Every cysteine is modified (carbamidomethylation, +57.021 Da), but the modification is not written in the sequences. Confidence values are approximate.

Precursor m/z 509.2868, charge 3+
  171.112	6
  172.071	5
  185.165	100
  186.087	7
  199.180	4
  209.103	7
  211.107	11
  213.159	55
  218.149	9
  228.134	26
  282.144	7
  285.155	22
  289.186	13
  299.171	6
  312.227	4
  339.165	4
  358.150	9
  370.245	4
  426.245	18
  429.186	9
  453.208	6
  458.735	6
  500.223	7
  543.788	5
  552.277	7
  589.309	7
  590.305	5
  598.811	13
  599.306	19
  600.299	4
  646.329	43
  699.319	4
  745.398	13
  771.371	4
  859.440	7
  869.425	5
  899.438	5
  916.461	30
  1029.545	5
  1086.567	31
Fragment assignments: int GL = 171.112 | int GN = 172.071 | a2 = 185.165 | int QG = 186.087 | int HA = 209.103 | b2 = 213.159 | y2 = 218.149 | int VQ = 228.134 | int VQG = 285.155 | y3 = 289.186 | int QGL = 299.171 | b3 = 312.227 | int GYH = 358.150 | y4 = 426.245 | int GYHA = 429.186 | y9²⁺ = 458.735 | y11²⁺ = 543.788 | y5 = 589.309 | y12-NH3²⁺ = 599.306 | y6 = 646.329 | y7 = 745.398 | y8 = 859.440 | y9-NH3 = 899.438 | y9 = 916.461 | y10 = 1029.545 | y11 = 1086.567
Putative peptide: VIVQGLGNVGYHAAK [99%]
Chemical formula: C69H112N20O19; Mass error: -1.8 ppm; Share of listed intensity explained: 85%; Backbone bonds with an ion: 12 of 14; Source protein: Glutamate dehydrogenase (SPO1743, Q5LSM4); Precursor neutral mass: 1524.839 Da

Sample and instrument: Organisms in this study: Alteromonas macleodii and Ruegeria pomeroyi DSS-3. Proteins were subjected to digestion with trypsin. The instrument was Orbitrap Fusion.